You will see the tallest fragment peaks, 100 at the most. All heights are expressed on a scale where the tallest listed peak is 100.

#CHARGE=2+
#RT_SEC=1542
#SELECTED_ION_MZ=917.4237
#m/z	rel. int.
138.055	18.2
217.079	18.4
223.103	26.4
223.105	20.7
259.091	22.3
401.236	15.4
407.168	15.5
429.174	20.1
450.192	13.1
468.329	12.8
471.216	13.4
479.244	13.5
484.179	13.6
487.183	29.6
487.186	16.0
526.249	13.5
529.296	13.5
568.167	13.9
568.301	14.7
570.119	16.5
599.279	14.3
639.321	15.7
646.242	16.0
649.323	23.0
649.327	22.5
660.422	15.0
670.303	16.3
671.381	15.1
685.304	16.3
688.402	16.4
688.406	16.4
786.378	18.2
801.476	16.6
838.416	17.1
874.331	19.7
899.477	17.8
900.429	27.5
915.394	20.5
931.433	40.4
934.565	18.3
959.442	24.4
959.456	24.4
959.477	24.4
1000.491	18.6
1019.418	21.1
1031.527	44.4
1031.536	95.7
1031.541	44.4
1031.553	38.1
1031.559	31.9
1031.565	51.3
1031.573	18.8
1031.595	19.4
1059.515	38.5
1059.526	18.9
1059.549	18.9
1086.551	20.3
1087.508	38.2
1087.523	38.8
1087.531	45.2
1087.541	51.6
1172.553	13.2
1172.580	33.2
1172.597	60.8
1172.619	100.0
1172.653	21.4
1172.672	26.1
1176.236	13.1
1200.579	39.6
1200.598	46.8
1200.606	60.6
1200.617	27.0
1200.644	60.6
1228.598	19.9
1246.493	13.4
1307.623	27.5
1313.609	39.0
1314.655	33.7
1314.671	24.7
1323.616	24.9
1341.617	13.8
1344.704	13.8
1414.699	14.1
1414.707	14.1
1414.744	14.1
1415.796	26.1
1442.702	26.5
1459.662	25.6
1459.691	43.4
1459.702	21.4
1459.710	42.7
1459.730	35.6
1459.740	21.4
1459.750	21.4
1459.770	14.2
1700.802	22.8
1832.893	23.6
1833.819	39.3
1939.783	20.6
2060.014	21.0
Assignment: SYELRYFQINQDEE (confidence 90%)
Mods: none; Monoisotopic mass: 1832.8217 Da; Bond coverage: 7 of 13; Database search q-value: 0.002; From protein: Large ribosomal subunit protein eL22 (RPL22, P35268); Protein's organism: Homo sapiens; Precursor neutral mass: 1832.833 Da; Order not shown by the fragments: S1-L4, Y6-F7, D12-E14
Fragment matches:
1341.617	y10+
649.327	b5+
959.456	b7+ +YF
1087.523	b8+ +Q
1200.606	b9+ +I
1314.655	b10+ +N
1442.702	b11+ +Q
259.091	y2-H2O+
1323.616	y10-H2O+
649.323	b10-NH3++
223.105	a2+
1059.526	a8+
1172.619	a9+
1414.707	a11+
1833.819	prec+

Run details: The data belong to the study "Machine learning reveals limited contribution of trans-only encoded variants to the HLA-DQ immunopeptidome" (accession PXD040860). The sample originates from Homo sapiens. Recorded for this sample: run type: fraction series; strain: IHW09084; material: HLA-homozygous B lymphoblastoid cells; medium: RPMI with 15% fetal bovine serum and sodium pyruvate; extract: HLA-DQ-bound peptides (SPVL3 antibody affinity eluate); fraction: RP-HPLC fraction 22. There was no protease digestion in this experiment. Instrument used: TripleTOF 5600.